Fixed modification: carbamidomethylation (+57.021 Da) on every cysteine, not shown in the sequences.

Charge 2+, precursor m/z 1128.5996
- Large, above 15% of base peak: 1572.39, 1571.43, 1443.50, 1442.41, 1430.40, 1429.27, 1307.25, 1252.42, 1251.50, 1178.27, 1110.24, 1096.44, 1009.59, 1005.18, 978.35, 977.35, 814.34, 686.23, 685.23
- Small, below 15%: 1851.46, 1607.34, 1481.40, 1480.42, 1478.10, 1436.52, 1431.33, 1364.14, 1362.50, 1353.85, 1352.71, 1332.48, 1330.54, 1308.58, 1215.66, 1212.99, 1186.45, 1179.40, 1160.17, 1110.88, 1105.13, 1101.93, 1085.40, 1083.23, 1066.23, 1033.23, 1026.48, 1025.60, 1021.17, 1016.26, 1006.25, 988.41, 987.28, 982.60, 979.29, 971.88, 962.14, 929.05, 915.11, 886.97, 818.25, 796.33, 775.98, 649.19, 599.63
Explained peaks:
685.23: y6
1251.50: y11
1352.71: y12 +T
1480.42: y13 +Q
971.88: y16++ +WEM(ox)
775.98: b6
1005.18: b8 +QT
1442.41: b12
1571.43: b13 +E
886.97: b7-NH3
987.28: b8-H2O
988.41: b8-NH3
977.35: a8
814.34: y7 or y14++
1085.40: b9-NH3 or y18++
1006.25: b8 13C
1252.42: y11 13C
1353.85: y12 13C
1443.50: b12 13C
1572.39: b13 13C
Match: SLLWEM(ox)QTPQVIEPSLLQK, fairly high, 90%
PTMs: oxidation on M6; Error: -1.1 ppm; Bond coverage: 6 of 18; Protein: 2-C-methyl-D-erythritol 4-phosphate cytidylyltransferase, chloroplastic (KP509_04G087800, A0A8T2V2N8); Organism: Ceratopteris richardii; Precursor neutral mass: 2255.185 Da

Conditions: The sample was obtained from Ceratopteris richardii. Sample details: run type: fraction series; material: frond extract; extract: native extract, size exclusion chromatography. Protein cleavage by trypsin. Analysis was carried out on Orbitrap Fusion. Expect fragment mass errors of up to 0.5 m/z.